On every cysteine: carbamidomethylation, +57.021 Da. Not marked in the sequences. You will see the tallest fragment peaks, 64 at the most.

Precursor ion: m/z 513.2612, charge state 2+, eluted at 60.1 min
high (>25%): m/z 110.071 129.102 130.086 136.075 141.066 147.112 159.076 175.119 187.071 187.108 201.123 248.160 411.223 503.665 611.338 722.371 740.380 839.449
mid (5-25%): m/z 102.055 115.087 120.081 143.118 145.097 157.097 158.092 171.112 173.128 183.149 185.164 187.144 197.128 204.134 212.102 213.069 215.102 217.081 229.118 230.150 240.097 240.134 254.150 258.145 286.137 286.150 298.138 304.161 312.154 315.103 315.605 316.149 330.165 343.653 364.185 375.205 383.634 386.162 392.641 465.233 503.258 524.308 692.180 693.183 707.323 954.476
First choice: ADVESLYTK
Confidence in the match: very high, 99%
Formula: C45H72N10O17; Calculated mass: 1024.5077 Da; Error: +0.2 ppm; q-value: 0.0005; Precursor neutral mass: 1024.508 Da
Assignments: 147.112 -> y1+; 248.160 -> y2+; 411.223 -> y3+; 524.308 -> y4+; 611.338 -> y5+; 740.380 -> y6+; 839.449 -> y7+; 954.476 -> y8+; 187.071 -> b2+; 286.137 -> b3+; 129.102 -> y1-H2O+; 130.086 -> y1-NH3+; 230.150 -> y2-H2O+; 722.371 -> y6-H2O+; 159.076 -> a2+; 258.145 -> a3+; 173.128 -> SL-CO internal; 187.108 -> DV-CO internal; 201.123 -> SL internal; 215.102 -> DV internal; 217.081 -> ES internal; 229.118 -> VE internal; 298.138 -> VES-H2O internal; 312.154 -> ESL-H2O internal; 316.149 -> VES internal; 330.165 -> ESL internal; 364.185 -> SLY internal; 465.233 -> SLYT internal; 102.055 -> immonium E; 136.075 -> immonium Y

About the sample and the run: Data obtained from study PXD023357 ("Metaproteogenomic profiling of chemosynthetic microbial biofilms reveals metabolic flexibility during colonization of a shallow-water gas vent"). The protein sample was treated with trypsin for digestion.